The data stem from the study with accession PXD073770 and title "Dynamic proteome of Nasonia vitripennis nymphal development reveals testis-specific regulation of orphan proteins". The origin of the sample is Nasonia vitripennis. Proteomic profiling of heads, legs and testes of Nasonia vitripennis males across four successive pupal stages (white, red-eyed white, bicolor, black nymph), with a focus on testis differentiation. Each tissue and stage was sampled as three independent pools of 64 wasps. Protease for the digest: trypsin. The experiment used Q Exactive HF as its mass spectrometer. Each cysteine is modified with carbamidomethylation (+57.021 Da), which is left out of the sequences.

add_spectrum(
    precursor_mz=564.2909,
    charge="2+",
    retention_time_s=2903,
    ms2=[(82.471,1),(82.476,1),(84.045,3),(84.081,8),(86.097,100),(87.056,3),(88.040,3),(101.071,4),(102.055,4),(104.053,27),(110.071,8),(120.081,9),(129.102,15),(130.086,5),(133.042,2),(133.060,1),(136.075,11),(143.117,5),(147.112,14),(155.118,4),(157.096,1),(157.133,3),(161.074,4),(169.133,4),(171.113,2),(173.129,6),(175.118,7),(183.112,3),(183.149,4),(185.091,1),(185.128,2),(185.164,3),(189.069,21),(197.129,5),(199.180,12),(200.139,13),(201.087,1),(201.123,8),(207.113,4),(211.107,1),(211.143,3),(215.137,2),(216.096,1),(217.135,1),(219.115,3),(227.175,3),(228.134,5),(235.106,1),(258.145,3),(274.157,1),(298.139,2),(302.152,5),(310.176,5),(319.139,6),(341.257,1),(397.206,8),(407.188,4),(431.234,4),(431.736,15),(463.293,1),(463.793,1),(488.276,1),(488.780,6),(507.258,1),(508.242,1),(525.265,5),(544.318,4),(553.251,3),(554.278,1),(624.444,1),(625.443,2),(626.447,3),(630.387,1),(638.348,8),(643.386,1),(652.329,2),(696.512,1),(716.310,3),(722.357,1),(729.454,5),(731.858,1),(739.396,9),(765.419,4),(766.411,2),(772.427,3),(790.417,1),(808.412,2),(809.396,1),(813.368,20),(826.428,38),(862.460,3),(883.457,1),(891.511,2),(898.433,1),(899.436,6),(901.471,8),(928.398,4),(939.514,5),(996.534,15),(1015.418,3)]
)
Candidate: MGISTLQSYK, 0.99
Modifications: none | Molecular formula: C49H82N12O16S | Calculated monoisotopic mass: 1126.5692 Da | Bond coverage: 9 of 9 | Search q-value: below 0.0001 | Order taken from the database: none
Labelled peaks: 86.097 Imm-L/I | 826.428 y7 | 104.053 Imm-M | 189.069 b2 | 129.102 y1-H2O | 996.534 y9 | 147.112 y1 | 136.075 Imm-Y | 739.396 y6 | 201.123 internal IS | 84.081 Imm-K-NH3 | 397.206 y3 | 638.348 y5 | 173.129 internal IS-CO | 525.265 y4 | 130.086 y1-NH3 | 302.152 b3 | 143.117 internal GI-CO | 939.514 y8 | 197.129 internal TL-H2O | 310.176 y2 | 101.071 Imm-Q | 161.074 a2 | 183.112 internal IS-H2O | 84.045 Imm-Q-NH3 | 258.145 internal GIS | 171.113 internal GI | 808.412 y7-H2O | 215.137 internal TL | 274.157 a3 | 507.258 y4-H2O | 508.242 y4-NH3 | 216.096 internal QS | 809.396 y7-NH3
Probably mixed in: NIEEVIAQGR (2+), giving 175.118 y1 | 228.134 b2 | 431.234 y4 | 544.318 y5 | 643.386 y6 | 772.427 y7 | 901.471 y8